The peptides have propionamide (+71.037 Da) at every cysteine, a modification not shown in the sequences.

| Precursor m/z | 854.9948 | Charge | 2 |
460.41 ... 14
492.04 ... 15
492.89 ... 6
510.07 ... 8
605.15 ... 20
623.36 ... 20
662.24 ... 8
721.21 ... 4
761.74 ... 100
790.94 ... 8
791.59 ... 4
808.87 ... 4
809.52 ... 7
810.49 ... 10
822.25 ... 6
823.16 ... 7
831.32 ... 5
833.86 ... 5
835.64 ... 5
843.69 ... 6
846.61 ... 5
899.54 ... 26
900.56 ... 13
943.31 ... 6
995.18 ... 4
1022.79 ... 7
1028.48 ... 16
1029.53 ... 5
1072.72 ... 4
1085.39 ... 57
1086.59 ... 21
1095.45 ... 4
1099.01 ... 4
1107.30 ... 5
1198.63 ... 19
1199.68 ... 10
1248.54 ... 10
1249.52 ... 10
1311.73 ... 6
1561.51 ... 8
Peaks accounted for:
m/z 460.41: y4
m/z 899.54: y8
m/z 1028.48: y9
m/z 1085.39: y10
m/z 1198.63: y11
m/z 1311.73: y12
m/z 761.74: y14++
m/z 623.36: b6
m/z 809.52: b8
m/z 1248.54: b12
m/z 492.04: b5-H2O
m/z 605.15: b6-H2O
m/z 662.24: b7-H2O
m/z 791.59: b8-H2O
m/z 492.89: b5-H2O M+1
m/z 900.56: y8 M+1
m/z 1029.53: y9 M+1
m/z 1086.59: y10 M+1
m/z 1199.68: y11 M+1
m/z 1249.52: b12 M+1
Peptide call: SVPIILGEPQDVSLLK picked at isotope +1
Estimated probability: 0.90
Could also be: none
Modified residues: none; Matched intensity: 77%; Backbone bonds with an ion: 7 of 15; From protein: DNA mismatch repair protein MutL (mutL, A0A4P9C848)

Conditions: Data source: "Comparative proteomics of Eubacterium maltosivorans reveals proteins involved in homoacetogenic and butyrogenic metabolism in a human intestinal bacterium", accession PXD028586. Source organism: Eubacterium maltosivorans. Sample conditions: material: cells; time: late exponential phase. Proteolytic enzyme: trypsin. Instrument: LTQ Orbitrap (fragmentation by CID). Fragments were measured at unit resolution, so match them within 0.5 m/z.